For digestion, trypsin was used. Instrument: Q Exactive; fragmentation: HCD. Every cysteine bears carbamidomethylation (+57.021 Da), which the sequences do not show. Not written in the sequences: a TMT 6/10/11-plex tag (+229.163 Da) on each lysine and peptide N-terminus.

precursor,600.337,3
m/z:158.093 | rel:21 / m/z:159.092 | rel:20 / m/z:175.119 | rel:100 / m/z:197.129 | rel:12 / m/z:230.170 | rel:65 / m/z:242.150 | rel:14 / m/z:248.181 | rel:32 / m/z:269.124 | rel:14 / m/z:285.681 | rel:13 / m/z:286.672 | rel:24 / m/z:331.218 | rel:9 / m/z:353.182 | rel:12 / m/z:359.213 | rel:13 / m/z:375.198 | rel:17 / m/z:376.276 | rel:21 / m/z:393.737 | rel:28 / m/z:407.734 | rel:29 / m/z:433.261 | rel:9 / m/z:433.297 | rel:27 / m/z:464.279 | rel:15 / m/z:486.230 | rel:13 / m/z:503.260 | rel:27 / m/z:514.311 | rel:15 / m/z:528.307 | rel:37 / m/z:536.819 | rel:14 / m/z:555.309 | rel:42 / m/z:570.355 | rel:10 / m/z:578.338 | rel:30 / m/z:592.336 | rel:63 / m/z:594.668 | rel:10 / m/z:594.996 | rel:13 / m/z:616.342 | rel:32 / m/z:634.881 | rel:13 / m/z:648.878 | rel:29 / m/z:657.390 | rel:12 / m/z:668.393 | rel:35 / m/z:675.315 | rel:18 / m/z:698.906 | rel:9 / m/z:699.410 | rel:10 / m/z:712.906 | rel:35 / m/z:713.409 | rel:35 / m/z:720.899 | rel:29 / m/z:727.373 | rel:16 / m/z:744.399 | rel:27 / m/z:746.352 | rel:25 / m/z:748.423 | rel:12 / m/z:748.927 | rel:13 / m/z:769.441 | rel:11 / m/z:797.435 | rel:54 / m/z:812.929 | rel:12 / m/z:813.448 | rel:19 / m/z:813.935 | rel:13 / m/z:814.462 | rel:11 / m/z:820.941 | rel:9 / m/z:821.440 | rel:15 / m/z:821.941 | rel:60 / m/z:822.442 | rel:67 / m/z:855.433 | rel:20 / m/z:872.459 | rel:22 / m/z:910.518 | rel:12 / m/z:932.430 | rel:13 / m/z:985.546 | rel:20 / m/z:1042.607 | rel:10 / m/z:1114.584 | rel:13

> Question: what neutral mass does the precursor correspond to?
Mass (neutral) 1797.989 Da, computed as (m/z − 1.00728) × 3.

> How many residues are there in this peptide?
Residue count: 13.

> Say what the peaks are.
175.119 = y1 +R, 375.198 = y3 +AE, 503.260 = y4 +Q, 616.342 = y5 +L, 744.399 = y6 +Q, 872.459 = y7 +Q, 985.546 = y8 +L, 1114.584 = y9 +E, 720.899 = y12 2+ +GRL, 359.213 = b1 +E, 286.672 = b3 2+ +GR, 814.462 = b5 +LE, 407.734 = b5 2+, 464.279 = b6 2+ +L, 528.307 = b7 2+ +Q, 592.336 = b8 2+ +Q, 648.878 = b9 2+ +L, 712.906 = b10 2+ +Q, 748.423 = b11 2+ +A, 158.093 = y1-NH3, 486.230 = y4-NH3, 727.373 = y6-NH3, 855.433 = y7-NH3, 555.309 = b3-NH3, 668.393 = b4-NH3, 797.435 = b5-NH3, 910.518 = b6-NH3, 331.218 = a1, 242.150 = internal LQ, 230.170 = whole tag, 713.409 = b10 2+ M+1, 748.927 = b11 2+ M+1

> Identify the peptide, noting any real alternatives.
EGRLELQQLQAER
How sure: 0.99
Alternative assignments: n/a

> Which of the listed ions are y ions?
y1, y3, y4, y5, y6, y7, y8, y9 and y12.

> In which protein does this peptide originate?
Nestin (NES, P48681), residues 220 to 232.